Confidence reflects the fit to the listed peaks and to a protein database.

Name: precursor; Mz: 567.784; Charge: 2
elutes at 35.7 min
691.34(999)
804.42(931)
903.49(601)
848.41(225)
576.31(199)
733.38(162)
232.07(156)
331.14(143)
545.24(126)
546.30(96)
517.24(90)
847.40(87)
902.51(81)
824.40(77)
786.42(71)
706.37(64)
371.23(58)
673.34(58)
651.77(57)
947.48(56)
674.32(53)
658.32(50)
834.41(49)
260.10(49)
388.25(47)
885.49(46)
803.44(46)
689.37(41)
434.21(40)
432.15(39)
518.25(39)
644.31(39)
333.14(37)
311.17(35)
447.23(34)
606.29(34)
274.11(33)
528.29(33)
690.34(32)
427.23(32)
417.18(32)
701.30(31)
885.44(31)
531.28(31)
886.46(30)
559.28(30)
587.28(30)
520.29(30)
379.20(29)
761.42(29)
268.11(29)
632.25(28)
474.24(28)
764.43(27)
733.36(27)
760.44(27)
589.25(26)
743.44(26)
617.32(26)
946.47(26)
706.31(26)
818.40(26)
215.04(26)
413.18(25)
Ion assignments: 691.34: y6, 804.42: y7, 903.49: y8, 576.31: y5, 232.07: b2, 331.14: b3, 371.23: y3-NH3, 674.32: y6-NH3, 260.10: internal C[Carbamidomethyl]V, 388.25: y3, 432.15: internal N[Deamidated]GMQ, 417.18: internal IN[Deamidated]GM
Putative peptide: AC[Carbamidomethyl]VIN[Deamidated]GMQLK 99%
Mods: carbamidomethylation on C2 and deamidation on N5
Chemical formula: C47H83N13O15S2
Theoretical neutral mass: 1133.5573 Da
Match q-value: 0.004

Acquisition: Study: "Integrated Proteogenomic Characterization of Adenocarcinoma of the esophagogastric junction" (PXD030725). Species sampled: Homo sapiens. Recorded for this sample: material: esophagogastric junction tissue. Proteins were proteolysed with trypsin. For these measurements the instrument was autoflex.